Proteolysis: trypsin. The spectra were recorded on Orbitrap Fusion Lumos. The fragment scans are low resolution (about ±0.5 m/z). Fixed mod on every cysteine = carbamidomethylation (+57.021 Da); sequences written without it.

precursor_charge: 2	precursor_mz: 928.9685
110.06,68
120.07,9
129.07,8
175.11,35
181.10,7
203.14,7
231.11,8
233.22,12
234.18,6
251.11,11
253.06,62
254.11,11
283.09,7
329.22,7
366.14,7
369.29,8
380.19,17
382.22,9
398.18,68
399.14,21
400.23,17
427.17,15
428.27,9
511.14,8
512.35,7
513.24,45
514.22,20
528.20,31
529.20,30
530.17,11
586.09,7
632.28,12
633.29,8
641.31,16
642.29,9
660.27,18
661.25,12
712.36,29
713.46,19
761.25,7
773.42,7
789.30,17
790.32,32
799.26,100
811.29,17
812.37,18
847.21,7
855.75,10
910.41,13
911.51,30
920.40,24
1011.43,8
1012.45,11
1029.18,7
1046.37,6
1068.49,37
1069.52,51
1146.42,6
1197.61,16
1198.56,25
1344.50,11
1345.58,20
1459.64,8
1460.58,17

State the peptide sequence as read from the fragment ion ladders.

From precursor m/z 928.9685 and charge 2+, the neutral mass comes to 1855.922 Da.

From the C-terminus, the y series, with water plus one proton (19.018) as its origin:
y1 175.11: +156.09 = R
y3 427.17: +252.06 = possibly D + H (order not shown)
y4 528.20: +101.03 = T
y5 641.31: +113.11 = L/I
y6 712.36: +71.05 = A
y7 811.29: +98.93 = V
y8 910.41: +99.12 = V
y9 1011.43: +101.02 = T
y10 1068.49: +57.06 = G
y11 1197.61: +129.12 = E
y13 1459.64: +262.03 = possibly D + F, or D + M(+15.99), or M + M, or V + Y (order not shown)
From the final y ion to the whole peptide (MH+): 397.29 = an unassigned stretch

b ions read from the N-terminal end; the starting point is a proton (1.007):
b 398.18: +397.17 = an unassigned stretch
b 513.24: +115.06 = D
b 660.27: +147.03 = F
b 789.30: +129.03 = E
b 1046.37: +257.07 = possibly A + W, or C(+57.02) + P, or E + K/Q, or R + T (order not shown)

What the steps support is [397.17]DFEGTVVALT[252.06]R; they leave the rest open. L = Leu or Ile.

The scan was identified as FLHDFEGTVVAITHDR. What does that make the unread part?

- FLH: calculated 397.211, observed 397.17
- HD: calculated 252.086, observed 252.06
Its calculated mass is 1855.922 Da, and the precursor gives 1855.922.

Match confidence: firm, 99%
Ion assignments: [(799.26, "y14^2"), (398.18, "b3"), (110.06, "Imm-H"), (513.24, "b4"), (1068.49, "y10"), (175.11, "y1"), (528.20, "y4"), (712.36, "y6"), (1198.56, "b11-H2O"), (399.14, "b3 M+1"), (514.22, "b4 M+1"), (660.27, "b5"), (789.30, "b6"), (811.29, "y7"), (380.19, "b3-H2O"), (1197.61, "y11"), (641.31, "y5"), (427.17, "y3"), (910.41, "y8"), (632.28, "a5"), (233.22, "a2"), (511.14, "y4-NH3"), (1459.64, "y13"), (1011.43, "y9"), (761.25, "a6"), (1046.37, "b9")]